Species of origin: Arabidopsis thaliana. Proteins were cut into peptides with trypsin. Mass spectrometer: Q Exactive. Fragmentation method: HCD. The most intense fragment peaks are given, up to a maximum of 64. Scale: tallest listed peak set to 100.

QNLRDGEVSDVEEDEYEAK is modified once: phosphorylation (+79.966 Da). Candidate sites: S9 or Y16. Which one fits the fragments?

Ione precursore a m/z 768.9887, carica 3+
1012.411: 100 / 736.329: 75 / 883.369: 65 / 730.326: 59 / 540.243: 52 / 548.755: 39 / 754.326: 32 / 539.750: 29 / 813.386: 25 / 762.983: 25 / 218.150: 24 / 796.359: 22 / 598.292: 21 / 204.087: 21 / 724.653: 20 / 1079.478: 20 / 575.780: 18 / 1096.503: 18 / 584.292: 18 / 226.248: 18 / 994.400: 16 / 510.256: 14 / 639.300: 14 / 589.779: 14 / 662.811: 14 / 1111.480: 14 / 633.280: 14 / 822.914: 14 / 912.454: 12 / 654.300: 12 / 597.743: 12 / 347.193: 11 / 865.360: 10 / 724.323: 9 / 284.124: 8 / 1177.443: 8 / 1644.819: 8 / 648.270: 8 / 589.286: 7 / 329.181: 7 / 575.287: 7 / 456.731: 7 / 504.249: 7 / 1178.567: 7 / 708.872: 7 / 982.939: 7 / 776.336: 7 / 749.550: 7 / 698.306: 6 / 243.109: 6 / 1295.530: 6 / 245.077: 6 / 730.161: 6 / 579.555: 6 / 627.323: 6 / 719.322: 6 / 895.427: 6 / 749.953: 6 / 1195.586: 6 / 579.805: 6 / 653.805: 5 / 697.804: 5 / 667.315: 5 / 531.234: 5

Judged by y6 at 754.326, y7 at 883.369 and y8 at 1012.411, the fit is to S9 and not to Y16. Modification site S9, peptide QNLRDGEVS(+79.97)DVEEDEYEAK.

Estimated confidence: very strong, 99%
Assigned peaks: 218.150 y2; 243.109 b2; 245.077 int(ED); 329.181 y3-H2O; 347.193 y3; 456.731 b8²⁺; 510.256 y4; 548.755 b10-H3PO4²⁺; 597.743 b10²⁺; 598.292 b11-H3PO4²⁺; 627.323 b5; 639.300 y5; 648.270 y11-H3PO4²⁺; 662.811 b12-H3PO4²⁺; 667.315 b6-NH3; 697.804 y12-H3PO4²⁺; 698.306 y12-H3PO4²⁺+i; 736.329 parent-H3PO4³⁺; 754.326 y6; 762.983 parent-H2O³⁺; 796.359 b7-NH3; 813.386 b7; 865.360 y7-H2O; 883.369 y7; 895.427 b8-NH3; 912.454 b8; 982.939 y17-H3PO4²⁺; 994.400 y8-H2O; 1012.411 y8; 1096.503 b10-H3PO4; 1111.480 y9; 1177.443 b10-NH3; 1295.530 y11-H3PO4